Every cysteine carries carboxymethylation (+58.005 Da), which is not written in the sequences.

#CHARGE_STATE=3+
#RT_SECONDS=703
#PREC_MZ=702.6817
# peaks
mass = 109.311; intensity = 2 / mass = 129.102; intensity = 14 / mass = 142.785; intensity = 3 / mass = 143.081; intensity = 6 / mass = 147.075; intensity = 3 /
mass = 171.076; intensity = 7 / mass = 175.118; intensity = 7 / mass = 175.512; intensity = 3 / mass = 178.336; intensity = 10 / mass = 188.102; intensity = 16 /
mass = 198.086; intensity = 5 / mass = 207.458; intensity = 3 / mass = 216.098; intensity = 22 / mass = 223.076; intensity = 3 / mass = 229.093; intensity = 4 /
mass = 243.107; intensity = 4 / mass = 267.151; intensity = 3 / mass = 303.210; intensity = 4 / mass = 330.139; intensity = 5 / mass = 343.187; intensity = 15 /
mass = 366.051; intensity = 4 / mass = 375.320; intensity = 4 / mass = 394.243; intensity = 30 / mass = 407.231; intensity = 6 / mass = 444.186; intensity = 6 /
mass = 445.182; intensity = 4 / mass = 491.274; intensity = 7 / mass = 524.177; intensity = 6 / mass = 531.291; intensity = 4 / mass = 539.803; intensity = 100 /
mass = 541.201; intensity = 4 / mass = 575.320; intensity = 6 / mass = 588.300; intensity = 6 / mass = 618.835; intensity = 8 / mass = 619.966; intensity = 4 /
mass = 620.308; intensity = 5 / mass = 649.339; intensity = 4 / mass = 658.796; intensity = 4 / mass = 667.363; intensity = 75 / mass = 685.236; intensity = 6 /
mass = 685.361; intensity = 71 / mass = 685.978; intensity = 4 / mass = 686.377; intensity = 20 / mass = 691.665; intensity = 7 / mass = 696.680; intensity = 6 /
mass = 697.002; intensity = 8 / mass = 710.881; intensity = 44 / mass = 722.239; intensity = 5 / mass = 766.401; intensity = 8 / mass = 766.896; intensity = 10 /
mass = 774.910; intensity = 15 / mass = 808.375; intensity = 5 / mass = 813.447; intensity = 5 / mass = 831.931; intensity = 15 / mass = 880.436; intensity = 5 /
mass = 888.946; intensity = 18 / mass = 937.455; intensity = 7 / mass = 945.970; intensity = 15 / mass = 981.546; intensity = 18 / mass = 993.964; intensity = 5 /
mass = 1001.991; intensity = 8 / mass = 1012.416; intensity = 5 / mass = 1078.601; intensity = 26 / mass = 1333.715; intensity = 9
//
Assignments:
- 175.12: y1
- 188.10: a2
- 198.09: b2-H2O
- 216.10: b2
- 229.09: NN internal
- 243.11: NQ internal
- 330.14: b3
- 343.19: y6²⁺
- 394.24: PPAK internal
- 407.23: y7²⁺
- 444.19: b4
- 491.27: y9²⁺
- 531.29: y10-NH3²⁺
- 539.80: y10²⁺
- 541.20: b5-NH3
- 575.32: y11²⁺
- 588.30: y5
- 618.84: y12²⁺
- 667.36: y13²⁺
- 685.36: y6
- 696.68: precursor-H2O³⁺
- 697.00: precursor-NH3³⁺
- 710.88: y14²⁺
- 766.40: y15-NH3²⁺
- 774.91: y15²⁺
- 813.45: y7
- 831.93: y16²⁺
- 880.44: y17-NH3²⁺
- 888.95: y17²⁺
- 937.46: y18-NH3²⁺
- 945.97: y18²⁺
- 981.55: y9
- 1078.60: y10
- 1333.72: y13
Best match: NTNNNQSPSAPPAKPPSTQR (confidence 99%)
Precursor error: -0.8 ppm; Bond coverage: 14 of 19; From protein: A-kinase anchor protein 4 (AKAP4, Q5JQC9); Location: 184-203; Precursor neutral mass: 2105.023 Da; Residues the ladder does not order: N1-T2, P12-A13, P16-Q19

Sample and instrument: The sample was sourced from Homo sapiens. Experimental condition: material: sperm; extract: acid-extracted protamines, gel bands of protamine 1 and 2. Digest: trypsin. Acquired on Orbitrap Fusion Lumos.